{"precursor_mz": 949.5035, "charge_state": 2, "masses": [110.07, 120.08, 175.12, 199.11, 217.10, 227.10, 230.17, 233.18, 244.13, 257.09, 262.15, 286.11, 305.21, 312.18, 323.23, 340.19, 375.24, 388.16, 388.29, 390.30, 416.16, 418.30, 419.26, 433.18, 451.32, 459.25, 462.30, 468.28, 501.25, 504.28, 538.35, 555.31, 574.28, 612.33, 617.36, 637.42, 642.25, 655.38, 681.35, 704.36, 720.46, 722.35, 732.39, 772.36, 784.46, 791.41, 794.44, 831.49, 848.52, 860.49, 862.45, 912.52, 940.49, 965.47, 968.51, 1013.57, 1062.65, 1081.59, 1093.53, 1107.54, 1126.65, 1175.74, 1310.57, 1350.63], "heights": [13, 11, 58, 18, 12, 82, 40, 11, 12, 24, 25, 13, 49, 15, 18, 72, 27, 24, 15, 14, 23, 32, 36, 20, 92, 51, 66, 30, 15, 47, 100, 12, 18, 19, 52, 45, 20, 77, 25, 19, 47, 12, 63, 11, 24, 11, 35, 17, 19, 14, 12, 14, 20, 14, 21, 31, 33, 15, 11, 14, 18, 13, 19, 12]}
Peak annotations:
ion	m/z
y2	538.35
y1	451.32
internal PEL	340.19
whole tag	305.21
y4-CH4SO	720.46
y3	637.42
y7-CH4SO	1062.65
y6	1013.57
y4	784.46
b5-NH3	416.16
precursor-H2O^2	940.49
b5	433.18
b7-NH3	642.25
y5-CH4SO	848.52
y7	1126.65
y5	912.52
y8-CH4SO	1175.74
internal GGGN	286.11
y7-NH3^2	555.31
immonium F	120.08
b8	772.36
Putative IDs:
#1 FGGGNPELLTQM[Oxidation]VSK[TMTpro] | 99%
PTMs: oxidation on M12 and a TMTpro tag on K15; Molecular formula: C77[13C]7H137N19[15N]2O26S; Calculated monoisotopic mass: 1896.9940 Da; Precursor error: -0.8 ppm; Explained intensity: 37%; Cleavages seen: 8 of 14; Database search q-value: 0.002; Protein: Trifunctional enzyme subunit alpha, mitochondrial (HADHA, P40939); Residues: 611-625; Species: Homo sapiens; Observed mass: 1896.992 Da; Order not shown by the fragments: F1-N5, P6-L8

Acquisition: Sample species: Homo sapiens. Digestion enzyme: trypsin. For these measurements the instrument was Q Exactive HF-X. The software merged each recognised isotope cluster into one peak at charge 1.